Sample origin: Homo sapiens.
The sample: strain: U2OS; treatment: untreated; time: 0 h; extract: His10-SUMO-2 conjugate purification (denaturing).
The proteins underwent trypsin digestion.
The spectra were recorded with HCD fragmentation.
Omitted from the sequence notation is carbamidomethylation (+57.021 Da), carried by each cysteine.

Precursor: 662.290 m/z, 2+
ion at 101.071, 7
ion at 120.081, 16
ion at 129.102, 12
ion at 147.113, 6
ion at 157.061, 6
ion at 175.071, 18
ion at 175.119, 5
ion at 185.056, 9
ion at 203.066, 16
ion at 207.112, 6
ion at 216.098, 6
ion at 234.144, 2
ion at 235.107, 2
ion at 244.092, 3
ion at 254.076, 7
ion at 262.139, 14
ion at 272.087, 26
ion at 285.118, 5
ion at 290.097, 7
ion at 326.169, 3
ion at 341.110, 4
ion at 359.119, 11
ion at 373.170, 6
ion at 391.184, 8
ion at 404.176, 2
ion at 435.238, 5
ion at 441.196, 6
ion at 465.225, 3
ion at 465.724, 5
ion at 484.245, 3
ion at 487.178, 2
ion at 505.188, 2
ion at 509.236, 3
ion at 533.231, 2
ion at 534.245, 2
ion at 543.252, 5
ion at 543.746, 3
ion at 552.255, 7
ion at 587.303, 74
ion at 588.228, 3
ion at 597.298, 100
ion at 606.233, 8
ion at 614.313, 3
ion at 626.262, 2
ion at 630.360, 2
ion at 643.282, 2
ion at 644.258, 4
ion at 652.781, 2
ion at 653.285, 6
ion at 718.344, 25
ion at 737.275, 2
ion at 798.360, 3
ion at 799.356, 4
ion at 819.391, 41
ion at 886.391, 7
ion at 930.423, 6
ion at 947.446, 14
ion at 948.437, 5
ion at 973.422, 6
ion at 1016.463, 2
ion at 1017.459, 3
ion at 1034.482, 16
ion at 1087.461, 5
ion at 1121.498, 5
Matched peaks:
* 147.113 = y1+ +K
* 262.139 = y2+ +D
* 391.184 = y3+ +E
* 587.303 = y5+ +PV
* 718.344 = y6+ +M
* 819.391 = y7+ +T
* 947.446 = y8+ +Q
* 1034.482 = y9+ +S
* 203.066 = b2+ +DS
* 290.097 = b3+ +S
* 505.188 = b5+ +SQ
* 606.233 = b6+ +T
* 737.275 = b7+ +M
* 129.102 = y1-H2O+
* 373.170 = y3-H2O+
* 930.423 = y8-NH3+
* 465.225 = y8-H2O++
* 1016.463 = y9-H2O+
* 1017.459 = y9-NH3+
* 509.236 = y9-NH3++
* 552.255 = y10-H2O++
* 185.056 = b2-H2O+
* 272.087 = b3-H2O+
* 359.119 = b4-H2O+
* 487.178 = b5-H2O+
* 588.228 = b6-H2O+
* 175.071 = a2+
* 653.285 = prec-H2O++
* 216.098 = int(SQ)
* 326.169 = int(PVE)
* 404.176 = int(SSQT)
* 441.196 = int(PVED)
* 101.071 = imm. Q
Peptide candidates:
#1 DSSSQTMPVEDK (confident)
Formula: C52H86N14O24S; Matched intensity: 62%; Bonds covered: 9 of 11; Precursor neutral mass: 1322.565 Da; Residues whose order the peaks leave open: D1-S2, P8-V9